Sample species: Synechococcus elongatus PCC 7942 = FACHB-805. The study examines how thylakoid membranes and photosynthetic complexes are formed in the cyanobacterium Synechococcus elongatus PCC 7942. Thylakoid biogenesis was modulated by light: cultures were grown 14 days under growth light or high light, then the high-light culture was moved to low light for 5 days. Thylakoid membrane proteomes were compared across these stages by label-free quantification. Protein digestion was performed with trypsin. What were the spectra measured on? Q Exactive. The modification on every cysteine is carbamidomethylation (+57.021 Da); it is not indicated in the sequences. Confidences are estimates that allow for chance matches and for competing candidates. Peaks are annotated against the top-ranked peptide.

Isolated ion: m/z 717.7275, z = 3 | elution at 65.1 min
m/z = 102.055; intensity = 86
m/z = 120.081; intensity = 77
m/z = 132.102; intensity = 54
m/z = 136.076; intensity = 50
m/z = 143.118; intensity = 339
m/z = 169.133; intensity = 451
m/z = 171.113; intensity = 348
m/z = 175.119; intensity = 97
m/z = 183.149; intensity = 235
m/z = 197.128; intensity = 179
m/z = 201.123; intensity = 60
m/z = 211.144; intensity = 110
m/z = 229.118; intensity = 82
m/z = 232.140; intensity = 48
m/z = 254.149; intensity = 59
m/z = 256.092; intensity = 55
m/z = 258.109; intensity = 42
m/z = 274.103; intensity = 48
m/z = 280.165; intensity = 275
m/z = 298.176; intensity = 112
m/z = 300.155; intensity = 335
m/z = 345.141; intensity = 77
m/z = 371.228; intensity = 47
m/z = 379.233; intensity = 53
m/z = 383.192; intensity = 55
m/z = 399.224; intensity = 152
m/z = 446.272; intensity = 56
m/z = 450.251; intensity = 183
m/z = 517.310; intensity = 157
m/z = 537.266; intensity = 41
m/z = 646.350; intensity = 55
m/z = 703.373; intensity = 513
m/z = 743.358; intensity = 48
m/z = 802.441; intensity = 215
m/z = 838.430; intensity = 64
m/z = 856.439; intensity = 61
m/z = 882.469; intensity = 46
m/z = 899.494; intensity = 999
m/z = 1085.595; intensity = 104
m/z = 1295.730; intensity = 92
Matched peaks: 175.12 (y1 +R) | 232.14 (y2 +G) | 446.27 (y4 +TL) | 517.31 (y5 +A) | 646.35 (y6 +E) | 703.37 (y7 +G) | 802.44 (y8 +V) | 899.49 (y9 +P) | 450.25 (y9 2+) | 1085.60 (y11 +SV) | 1295.73 (y13 +PI) | 171.11 (b2 +GL) | 300.16 (b3 +E) | 399.22 (b4 +V) | 856.44 (b9) | 882.47 (y9-NH3) | 838.43 (b9-H2O) | 143.12 (a2) | 371.23 (a4) | 169.13 (VP-CO internal) | 183.15 (PI-CO internal) | 197.13 (VP internal) | 201.12 (IS internal) | 211.14 (PI internal) | 229.12 (EV internal) | 254.15 (PVG internal) | 256.09 (DTG-H2O internal) | 258.11 (GEA internal) | 274.10 (DTG internal) | 280.17 (PIS-H2O internal) | 298.18 (PIS internal) | 345.14 (DTGA internal) | 383.19 (PVGE internal) | 102.06 (imm E)
Candidate: GLEVIDTGAPISVPVGEATLGR
Match probability: 0.99
Modifications: none | Error: +1.1 ppm | Share of listed intensity explained: 95% | Backbone bonds with an ion: 13 of 21 | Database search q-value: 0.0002 | Protein match: ATP synthase subunit beta (atpD, Q31KS4) | Taxon: Synechococcus elongatus